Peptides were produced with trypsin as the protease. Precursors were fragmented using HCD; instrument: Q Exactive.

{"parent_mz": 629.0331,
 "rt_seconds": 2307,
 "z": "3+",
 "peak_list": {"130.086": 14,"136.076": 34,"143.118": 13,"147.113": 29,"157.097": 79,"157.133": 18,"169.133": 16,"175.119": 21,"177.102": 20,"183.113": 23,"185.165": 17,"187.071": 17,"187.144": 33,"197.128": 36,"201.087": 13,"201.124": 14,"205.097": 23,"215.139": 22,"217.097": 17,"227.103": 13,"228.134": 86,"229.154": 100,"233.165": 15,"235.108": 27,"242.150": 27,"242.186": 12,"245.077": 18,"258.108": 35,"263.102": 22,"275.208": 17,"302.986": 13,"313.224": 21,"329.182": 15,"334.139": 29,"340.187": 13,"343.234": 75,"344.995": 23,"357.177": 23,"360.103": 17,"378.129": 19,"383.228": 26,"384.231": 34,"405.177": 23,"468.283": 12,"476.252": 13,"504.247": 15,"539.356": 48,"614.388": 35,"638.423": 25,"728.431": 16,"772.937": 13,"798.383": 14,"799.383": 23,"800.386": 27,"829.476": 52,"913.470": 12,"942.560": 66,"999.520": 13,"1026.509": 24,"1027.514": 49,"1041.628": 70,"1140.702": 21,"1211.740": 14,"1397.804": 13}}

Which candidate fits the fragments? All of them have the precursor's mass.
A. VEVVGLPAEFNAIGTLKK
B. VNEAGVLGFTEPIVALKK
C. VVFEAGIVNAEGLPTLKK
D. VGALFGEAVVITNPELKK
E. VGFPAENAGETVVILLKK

Answer: D
Matching the b and y ions to the spectrum gives 2 for A, 2 for B, 2 for C, 13 for D and 3 for E.

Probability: 99%
Marked peaks:
y1 147.11
y2 275.21
y5 614.39
y6 728.43
y7 829.48
y8 942.56
y9 1041.63
y10 1140.70
y11 1211.74
y13 1397.80
y14++ 772.94
b2 157.10
b3 228.13
y1-NH3 130.09
int GAL 242.15
int GEA 258.11
int ITN 329.18
int FGE 334.14
int PEL 340.19
int GEAV 357.18
int FGEA 405.18
int PELK 468.28
Probable co-eluting peptide: FDDEIVPVPVK (2+, m/z 629.34): b2 263.10, y3 343.23, b3 378.13, y5 539.36, y6 638.42